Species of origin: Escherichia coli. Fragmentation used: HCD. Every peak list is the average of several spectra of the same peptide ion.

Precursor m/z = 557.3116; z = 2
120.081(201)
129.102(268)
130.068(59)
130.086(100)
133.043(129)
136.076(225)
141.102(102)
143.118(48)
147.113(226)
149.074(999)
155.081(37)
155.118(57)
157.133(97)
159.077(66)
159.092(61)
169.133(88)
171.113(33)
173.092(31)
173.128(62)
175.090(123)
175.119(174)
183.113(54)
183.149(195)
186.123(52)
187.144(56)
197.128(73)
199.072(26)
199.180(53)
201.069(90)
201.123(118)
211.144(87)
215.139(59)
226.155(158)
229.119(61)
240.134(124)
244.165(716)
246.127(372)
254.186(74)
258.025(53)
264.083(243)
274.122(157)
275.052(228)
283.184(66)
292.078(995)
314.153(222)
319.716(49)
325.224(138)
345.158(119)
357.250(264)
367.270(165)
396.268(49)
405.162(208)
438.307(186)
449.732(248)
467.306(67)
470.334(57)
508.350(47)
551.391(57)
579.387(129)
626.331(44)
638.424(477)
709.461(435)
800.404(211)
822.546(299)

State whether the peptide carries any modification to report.
Yes, it has carbamidomethylation on C2.

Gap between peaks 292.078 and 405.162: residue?
The step is 113.084; leucine or isoleucine (L/I) has residue mass 113.084 and matches it.

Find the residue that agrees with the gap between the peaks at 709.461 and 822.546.
The interval measures 113.085 and matches leucine or isoleucine (L/I), residue mass 113.084.

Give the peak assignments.
129.102 y1-H2O
130.086 y1-NH3
133.043 imm C(cam)
147.113 y1
226.155 y2-H2O
240.134 int(APA)
244.165 y2
264.083 a2
292.078 b2
319.716 y6++
345.158 int(C(cam)IA)
357.250 y3
405.162 b3
470.334 y4
638.424 y6
709.461 y7
822.546 y8

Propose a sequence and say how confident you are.
MC(cam)IAPAILPK [firm]

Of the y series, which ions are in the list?
y1, y2, y3, y4, y6, y7 and y8.

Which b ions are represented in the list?
b2 and b3.

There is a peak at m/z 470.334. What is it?
m/z 470.334: y4, the last 4 residues (ILPK), charge 1+.